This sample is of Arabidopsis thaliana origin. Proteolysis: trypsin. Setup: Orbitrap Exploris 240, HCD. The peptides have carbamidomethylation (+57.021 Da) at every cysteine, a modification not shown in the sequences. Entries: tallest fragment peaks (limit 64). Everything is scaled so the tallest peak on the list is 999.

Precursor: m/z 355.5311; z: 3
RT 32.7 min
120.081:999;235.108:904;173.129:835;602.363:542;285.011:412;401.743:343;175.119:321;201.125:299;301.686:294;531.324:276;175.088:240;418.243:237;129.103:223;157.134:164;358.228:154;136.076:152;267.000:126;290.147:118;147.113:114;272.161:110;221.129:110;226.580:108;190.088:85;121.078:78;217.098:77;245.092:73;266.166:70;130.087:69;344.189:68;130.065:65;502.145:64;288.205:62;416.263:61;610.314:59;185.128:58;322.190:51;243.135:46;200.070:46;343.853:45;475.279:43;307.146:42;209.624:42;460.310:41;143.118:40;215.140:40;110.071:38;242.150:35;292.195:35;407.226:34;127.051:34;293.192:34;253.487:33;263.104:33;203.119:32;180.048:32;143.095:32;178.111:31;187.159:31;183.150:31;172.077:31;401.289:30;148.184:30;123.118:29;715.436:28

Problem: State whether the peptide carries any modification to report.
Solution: No reportable modification.

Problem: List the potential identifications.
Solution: DFSLALKDR (confidence 0.99)

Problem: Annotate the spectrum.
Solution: 175.119 [y1+]; 290.147 [y2+]; 418.243 [y3+]; 209.624 [y3++]; 531.324 [y4+]; 266.166 [y4++]; 602.363 [y5+]; 301.686 [y5++]; 358.228 [y6++]; 401.743 [y7++]; 475.279 [y8++]; 263.104 [b2+]; 245.092 [b2-H2O+]; 235.108 [a2+]; 157.134 [int LA-CO]; 173.129 [int SL-CO]; 185.128 [int LA]; 201.125 [int SL]; 272.161 [int SLA]; 120.081 [immonium F]

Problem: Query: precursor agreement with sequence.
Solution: With a calculated m/z of 355.5293, the error comes to +4.9 ppm.

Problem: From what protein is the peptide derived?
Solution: Oxygen-evolving enhancer protein 3-2, chloroplastic (PSBQ2, Q41932), residues 110 to 118; the same sequence is also encoded elsewhere (other genes: 1).

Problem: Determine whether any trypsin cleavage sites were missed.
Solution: Cleavage did not occur after K7; the total is 1.